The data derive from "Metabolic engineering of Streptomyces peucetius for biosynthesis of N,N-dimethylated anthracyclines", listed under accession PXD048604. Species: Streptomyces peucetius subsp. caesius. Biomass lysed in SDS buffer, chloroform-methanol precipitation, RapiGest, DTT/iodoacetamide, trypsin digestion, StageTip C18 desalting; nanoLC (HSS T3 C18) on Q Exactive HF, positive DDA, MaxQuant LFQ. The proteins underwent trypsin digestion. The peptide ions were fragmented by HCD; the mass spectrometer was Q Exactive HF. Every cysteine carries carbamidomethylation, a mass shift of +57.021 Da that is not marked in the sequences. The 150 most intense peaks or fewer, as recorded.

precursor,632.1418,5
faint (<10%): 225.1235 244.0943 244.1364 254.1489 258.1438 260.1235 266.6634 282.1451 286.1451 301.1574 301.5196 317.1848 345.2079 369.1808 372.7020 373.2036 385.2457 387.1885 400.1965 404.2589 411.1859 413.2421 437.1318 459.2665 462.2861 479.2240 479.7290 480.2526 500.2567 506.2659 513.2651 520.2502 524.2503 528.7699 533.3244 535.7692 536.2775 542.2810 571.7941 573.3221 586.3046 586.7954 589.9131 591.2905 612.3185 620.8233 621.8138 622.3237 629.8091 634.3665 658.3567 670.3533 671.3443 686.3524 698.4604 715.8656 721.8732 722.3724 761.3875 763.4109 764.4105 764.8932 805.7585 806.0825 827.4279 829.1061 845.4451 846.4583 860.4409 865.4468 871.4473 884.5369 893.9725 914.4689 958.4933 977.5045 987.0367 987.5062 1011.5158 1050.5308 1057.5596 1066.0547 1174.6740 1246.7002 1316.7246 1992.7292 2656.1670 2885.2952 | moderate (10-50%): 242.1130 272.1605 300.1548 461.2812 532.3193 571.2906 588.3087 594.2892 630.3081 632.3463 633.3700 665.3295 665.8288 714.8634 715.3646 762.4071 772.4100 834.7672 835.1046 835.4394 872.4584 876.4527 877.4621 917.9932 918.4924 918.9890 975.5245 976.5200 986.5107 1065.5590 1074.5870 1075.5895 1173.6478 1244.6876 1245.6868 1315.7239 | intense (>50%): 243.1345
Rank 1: IELGEISTALSAHPDVAHAAVVVNETAGTKR - 0.99
Monoisotopic mass: 3155.6575 Da | Mass error: +4.8 ppm | Intensity explained: 59% | Order taken from the database: I1-E2, L3-G4, T8-A9, S11-A12, P14-H18, T29-R31
Ion assignments:
- 404.26: y3
- 461.28: y4
- 532.32: y5
- 266.66: y5++
- 317.18: y6++
- 762.41: y7
- 876.45: y8
- 975.52: y9
- 1074.59: y10
- 1173.65: y11
- 1244.69: y12
- 1315.72: y13
- 658.36: y13++
- 917.99: y18++
- 612.32: y18+++
- 986.51: y19++
- 1065.56: y21++
- 805.76: y24+++
- 834.77: y25+++
- 872.46: y26+++
- 243.13: b2
- 413.24: b4
- 542.28: b5
- 914.47: b9
- 918.49: b28+++
- 372.70: y7-H2O++
- 958.49: y9-NH3
- 1057.56: y10-NH3
- 860.44: y17-H2O++
- 977.50: y19-H2O++
- 225.12: b2-H2O
- 385.25: a4
- 242.11: int STA-H2O
- 254.15: int ALS-H2O
- 260.12: int STA
- 272.16: int ALS
- 282.15: int ELG-H2O
- 300.15: int ELG
- 373.20: int ISTA
- 387.19: int GEIS
- 520.25: int PDVAH
- 591.29: int PDVAHA
- 244.14: b2 13C
- 301.16: int ELG 13C
- 462.29: y4 13C
- 533.32: y5 13C
- 763.41: y7 13C
- 835.10: y25+++ 13C
- 835.44: y25+++ 13C2
- 877.46: y8 13C
- 976.52: y9 13C
- 1066.05: y21++ 13C
- 1075.59: y10 13C
- 1245.69: y12 13C
- 1246.70: y12 13C2
- 1316.72: y13 13C